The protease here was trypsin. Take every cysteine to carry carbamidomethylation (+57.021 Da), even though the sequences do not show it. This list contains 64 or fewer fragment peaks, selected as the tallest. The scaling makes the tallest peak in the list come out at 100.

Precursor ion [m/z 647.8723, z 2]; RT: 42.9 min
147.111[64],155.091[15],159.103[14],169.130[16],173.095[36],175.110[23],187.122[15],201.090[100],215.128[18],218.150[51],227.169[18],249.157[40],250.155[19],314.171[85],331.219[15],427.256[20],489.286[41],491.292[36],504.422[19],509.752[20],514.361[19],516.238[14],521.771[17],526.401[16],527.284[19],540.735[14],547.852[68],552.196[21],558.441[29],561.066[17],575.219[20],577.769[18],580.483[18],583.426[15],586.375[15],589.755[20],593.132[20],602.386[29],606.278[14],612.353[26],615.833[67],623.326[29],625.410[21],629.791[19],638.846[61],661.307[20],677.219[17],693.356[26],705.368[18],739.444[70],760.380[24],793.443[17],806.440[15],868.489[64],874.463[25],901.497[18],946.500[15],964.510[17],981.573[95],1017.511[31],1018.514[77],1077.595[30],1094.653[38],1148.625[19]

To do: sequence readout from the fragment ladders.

The precursor m/z of 647.8723 at charge 2+ translates to a neutral mass of 1293.730 Da.

The y-ion series, read from the C-terminus, with a start of 19.018 (water plus a proton):
y1 147.111: +128.093 = K
y2 218.150: +71.039 = A
y 602.386: +384.236 = residues left unassigned
y 739.444: +137.058 = H
y 868.489: +129.045 = E
y 981.573: +113.084 = L/I
y 1094.653: +113.080 = L/I
Mass difference, last y ion to MH+: 200.08 = a gap that may be A + E (this step gives no order)

b ladder, starting at 1.007 for a proton, read from the N-terminus:
b2 201.090: +200.083 = a gap that may be A + E (this step gives no order)
b3 314.171: +113.081 = L/I
b4 427.256: +113.085 = L/I
b6 693.356: +266.100 = a gap that may be E + H (this step gives no order)
b7 806.440: +113.084 = L/I
b9 964.510: +158.070 = a gap that may be A + S, or G + T (this step gives no order)
b10 1077.595: +113.085 = L/I
b11 1148.625: +71.030 = A
Final b -> MH+ less water: 128.10 = K

Partial sequence: (200.083 Da)LLEHL(158.070 Da)LAK. L = Leu or Ile.

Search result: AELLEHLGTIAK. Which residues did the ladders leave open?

200.083 = AE (calculated 200.080)
158.070 = GT (calculated 158.069)
Total: 1293.729 Da calculated, 1293.730 Da from the precursor.

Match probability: 99%
Marked peaks:
y1 147.11
b2 201.09
y2 218.15
b3 314.17
b4 427.26
y9²⁺ 491.29
y6 602.39
y11²⁺ 612.35
b6 693.36
y7 739.44
b7 806.44
y8 868.49
b9-H2O 946.50
b9 964.51
y9 981.57
b10 1077.60
y10 1094.65
b11 1148.63